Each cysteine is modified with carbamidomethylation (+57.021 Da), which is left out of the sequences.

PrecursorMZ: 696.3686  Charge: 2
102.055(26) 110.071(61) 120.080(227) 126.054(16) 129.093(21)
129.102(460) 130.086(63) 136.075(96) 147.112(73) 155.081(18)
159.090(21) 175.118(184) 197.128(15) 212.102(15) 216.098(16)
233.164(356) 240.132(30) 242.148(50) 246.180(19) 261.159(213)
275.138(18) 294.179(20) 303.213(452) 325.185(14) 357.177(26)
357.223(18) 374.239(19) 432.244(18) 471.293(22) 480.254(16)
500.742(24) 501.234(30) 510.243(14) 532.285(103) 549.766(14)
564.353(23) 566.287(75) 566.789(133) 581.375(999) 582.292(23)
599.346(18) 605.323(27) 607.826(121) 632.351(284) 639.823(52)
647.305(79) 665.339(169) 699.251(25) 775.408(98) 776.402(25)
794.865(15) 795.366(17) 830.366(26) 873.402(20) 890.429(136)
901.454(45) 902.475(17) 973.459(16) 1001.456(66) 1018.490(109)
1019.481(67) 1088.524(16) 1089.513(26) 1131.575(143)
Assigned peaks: Imm-F (120.080) | y(1) (175.118) | a(2) (233.164) | int. LQ (242.148) | b(2) (261.159) | y(2) (303.213) | int. LQD (357.177) | b(3) (374.239) | y(8)-H2O 2+ (500.742) | y(8)-NH3 2+ (501.234) | y(4) (532.285) | y(9) 2+ (566.287) | y(5) (647.305) | y(6) (775.408) | y(7)-NH3 (873.402) | y(7) (890.429) | y(8)-NH3 (1001.456) | y(8) (1018.490) | b(9) (1089.513) | y(9) (1131.575)
Top hit: FILQDKDNDKR
Posterior probability: 98%
Modified residues: none; Theoretical neutral mass: 1390.7205 Da; Mass error: +1.6 ppm; Matched intensity: 43%; Backbone bonds with an ion: 8 of 10; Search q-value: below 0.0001; Protein match: PH-4 (MEDL_52365, A0A8S3U984); Residues: 118-128; Species: Mytilus edulis; Order taken from the database: F1-I2, N8-D9

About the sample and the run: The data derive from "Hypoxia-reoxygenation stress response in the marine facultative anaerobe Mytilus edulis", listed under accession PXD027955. The material is from Mytilus edulis. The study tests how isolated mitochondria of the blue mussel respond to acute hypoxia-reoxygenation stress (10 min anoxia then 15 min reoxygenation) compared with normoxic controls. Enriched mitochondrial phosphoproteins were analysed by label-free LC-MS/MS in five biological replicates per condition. Proteins were subjected to digestion with trypsin. Mass spectrometer used: Q Exactive.